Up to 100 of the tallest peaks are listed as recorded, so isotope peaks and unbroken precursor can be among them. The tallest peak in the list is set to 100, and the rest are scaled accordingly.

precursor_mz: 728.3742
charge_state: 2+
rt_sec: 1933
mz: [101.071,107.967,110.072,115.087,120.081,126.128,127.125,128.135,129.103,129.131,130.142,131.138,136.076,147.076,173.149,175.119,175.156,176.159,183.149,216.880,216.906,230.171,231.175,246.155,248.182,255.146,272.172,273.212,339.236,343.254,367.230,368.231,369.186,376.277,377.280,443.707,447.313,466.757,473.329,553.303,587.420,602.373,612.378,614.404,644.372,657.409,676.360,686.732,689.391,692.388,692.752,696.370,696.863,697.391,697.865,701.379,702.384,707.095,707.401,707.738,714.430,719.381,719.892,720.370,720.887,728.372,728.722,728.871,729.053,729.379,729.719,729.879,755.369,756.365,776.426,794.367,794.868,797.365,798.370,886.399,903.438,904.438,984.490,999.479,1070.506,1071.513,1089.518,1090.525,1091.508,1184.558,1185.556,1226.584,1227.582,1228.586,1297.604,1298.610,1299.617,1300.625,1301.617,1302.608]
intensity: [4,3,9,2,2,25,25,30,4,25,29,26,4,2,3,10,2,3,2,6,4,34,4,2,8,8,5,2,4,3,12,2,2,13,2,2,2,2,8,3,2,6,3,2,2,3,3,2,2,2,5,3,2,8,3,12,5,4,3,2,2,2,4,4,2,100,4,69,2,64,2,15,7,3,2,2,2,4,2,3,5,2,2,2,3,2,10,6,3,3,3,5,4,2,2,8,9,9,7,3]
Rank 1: (tmt)-HWSDMLANPR
P(correct): 99%
Mods: a TMT 6/10/11-plex tag on the N-terminus
Formula: C61[13C]4H99N18[15N]O17S
Calculated mass: 1454.7292 Da
Precursor error: +3.2 ppm
Bonds covered: 7 of 9
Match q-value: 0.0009
Stretches of unproven order: S3-D4, A7-N8
Fragment annotation: 175.119: y(1), 272.172: y(2), 701.379: y(6), 903.438: y(8), 1089.518: y(9), 367.230: b(1), 553.303: b(2), 755.369: b(4), 886.399: b(5), 443.707: b(5)++, 999.479: b(6), 1184.558: b(8), 255.146: y(2)-NH3, 369.186: y(3)-NH3, 339.236: a(1), 728.372: precursor++, 110.072: immonium H, 230.171: tag ion, 126.128: reporter ion, 127.125: reporter ion, 128.135: reporter ion, 129.131: reporter ion, 130.142: reporter ion, 131.138: reporter ion, 231.175: tag ion iso1, 368.231: b(1) iso1, 702.384: y(6) iso1, 728.871: precursor++ iso1, 729.379: precursor++ iso2, 729.879: precursor++ iso3, 904.438: y(8) iso1, 1090.525: y(9) iso1, 1185.556: b(8) iso1

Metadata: Sample: Rattus norvegicus. Sample conditions: material: adenohypophysis; multiplexed conditions: negative control and GnRH (gonadorelin) treated. Digestion protease: trypsin. MS/MS on Q Exactive HF, fragmentation by HCD.